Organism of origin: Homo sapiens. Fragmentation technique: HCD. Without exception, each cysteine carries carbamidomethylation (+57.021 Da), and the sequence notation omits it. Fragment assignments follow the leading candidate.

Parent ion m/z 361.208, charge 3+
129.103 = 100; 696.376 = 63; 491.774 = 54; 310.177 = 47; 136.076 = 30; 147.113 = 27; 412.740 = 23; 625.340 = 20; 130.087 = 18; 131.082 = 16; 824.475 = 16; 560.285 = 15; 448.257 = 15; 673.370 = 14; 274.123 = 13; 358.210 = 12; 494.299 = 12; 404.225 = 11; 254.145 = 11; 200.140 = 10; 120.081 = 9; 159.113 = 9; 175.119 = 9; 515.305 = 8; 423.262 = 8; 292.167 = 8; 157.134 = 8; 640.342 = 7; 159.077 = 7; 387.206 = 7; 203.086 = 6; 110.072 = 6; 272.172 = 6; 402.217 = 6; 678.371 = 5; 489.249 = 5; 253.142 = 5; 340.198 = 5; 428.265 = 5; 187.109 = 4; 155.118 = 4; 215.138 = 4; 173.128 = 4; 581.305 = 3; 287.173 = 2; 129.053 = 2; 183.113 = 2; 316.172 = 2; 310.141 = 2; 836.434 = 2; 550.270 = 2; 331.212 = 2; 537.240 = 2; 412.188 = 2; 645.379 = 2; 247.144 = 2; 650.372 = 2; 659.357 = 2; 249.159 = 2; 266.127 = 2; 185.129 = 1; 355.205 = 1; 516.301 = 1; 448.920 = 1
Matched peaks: 129.103: y1-H2O | 130.087: y1-NH3 | 136.076: immonium Y | 147.113: y1 | 274.123: AMA internal | 292.167: y2-H2O | 310.177: y2 | 316.172: MAI internal | 355.205: p-H2O^3 | 387.206: AMAI internal | 402.217: KAMA internal | 404.225: y7-NH3^2 | 412.740: y7^2 | 423.262: y3 | 494.299: y4 | 625.340: y5 | 659.357: b6 | 696.376: y6 | 824.475: y7
Peptide call: KEKAMAIYK (prob. 0.99)
Molecular formula: C49H84N12O13S | Monoisotopic mass: 1080.6002 Da | Bonds covered: 7 of 8 | Neutral mass: 1080.602 Da